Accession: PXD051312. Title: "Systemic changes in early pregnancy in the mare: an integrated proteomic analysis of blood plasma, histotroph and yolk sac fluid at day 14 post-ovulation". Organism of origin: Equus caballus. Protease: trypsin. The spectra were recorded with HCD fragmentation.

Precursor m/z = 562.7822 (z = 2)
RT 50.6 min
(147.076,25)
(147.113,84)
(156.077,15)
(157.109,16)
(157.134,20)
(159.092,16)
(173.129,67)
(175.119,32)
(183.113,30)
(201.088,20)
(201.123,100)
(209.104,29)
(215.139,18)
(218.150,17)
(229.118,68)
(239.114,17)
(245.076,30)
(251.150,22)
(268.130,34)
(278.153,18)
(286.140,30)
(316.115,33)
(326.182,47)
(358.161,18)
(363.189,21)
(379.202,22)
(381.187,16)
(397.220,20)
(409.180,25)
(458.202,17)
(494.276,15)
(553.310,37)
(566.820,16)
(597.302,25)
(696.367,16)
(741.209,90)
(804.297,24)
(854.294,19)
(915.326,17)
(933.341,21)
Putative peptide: LDEAVAEAHLG
How sure: 0.99
Formula: C48H77N13O18
Monoisotopic mass: 1123.5510 Da
Precursor error: -1.0 ppm
Assignments: {"201.123": "a(2)", "229.118": "b(2)", "316.115": "DEA internal", "326.182": "y(3)", "358.161": "b(3)", "397.220": "y(4)", "409.180": "AEAH internal", "597.302": "y(6)", "696.367": "y(7)"}